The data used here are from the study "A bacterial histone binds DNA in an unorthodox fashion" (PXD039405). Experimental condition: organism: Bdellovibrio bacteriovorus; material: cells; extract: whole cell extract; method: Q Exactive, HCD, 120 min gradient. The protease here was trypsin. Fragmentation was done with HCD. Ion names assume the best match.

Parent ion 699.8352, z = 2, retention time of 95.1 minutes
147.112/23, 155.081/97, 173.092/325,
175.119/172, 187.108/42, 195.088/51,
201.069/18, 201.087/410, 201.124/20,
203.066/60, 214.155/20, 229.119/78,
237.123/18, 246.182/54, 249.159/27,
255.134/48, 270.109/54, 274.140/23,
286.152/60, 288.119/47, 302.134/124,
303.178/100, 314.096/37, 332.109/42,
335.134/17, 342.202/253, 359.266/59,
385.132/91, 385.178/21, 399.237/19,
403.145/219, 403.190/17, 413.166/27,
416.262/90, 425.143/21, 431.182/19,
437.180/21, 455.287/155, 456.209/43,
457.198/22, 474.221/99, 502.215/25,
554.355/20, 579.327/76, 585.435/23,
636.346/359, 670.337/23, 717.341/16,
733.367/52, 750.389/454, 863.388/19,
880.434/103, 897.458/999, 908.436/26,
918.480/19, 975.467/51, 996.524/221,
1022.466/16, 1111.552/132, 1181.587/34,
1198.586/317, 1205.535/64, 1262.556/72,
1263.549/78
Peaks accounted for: a2 = 173.092, y1 = 175.119, b2 = 201.087, int. SD = 203.066, b3-H2O = 270.109, y2-NH3 = 286.152, b3 = 288.119, int. SDV = 302.134, y2 = 303.178, int. ESD-H2O = 314.096, int. ESD = 332.109, int. NGY = 335.134, b4-H2O = 385.132, y3-NH3 = 399.237, b4 = 403.145, y3 = 416.262, a5 = 474.221, b5 = 502.215, y4 = 579.327, y5 = 636.346, y6-NH3 = 733.367, y6 = 750.389, y7-NH3 = 880.434, y7 = 897.458, y8 = 996.524, y9 = 1111.552, y10 = 1198.586
Proposed peptides:
1) AESDVFNGYIQR: secure
Mods: none; Calculated mass: 1397.6575 Da; Share of listed intensity explained: 74%; Protein match: YdiY protein (ydiY, Q6MRC5); Protein positions: 103-114; Precursor neutral mass: 1397.656 Da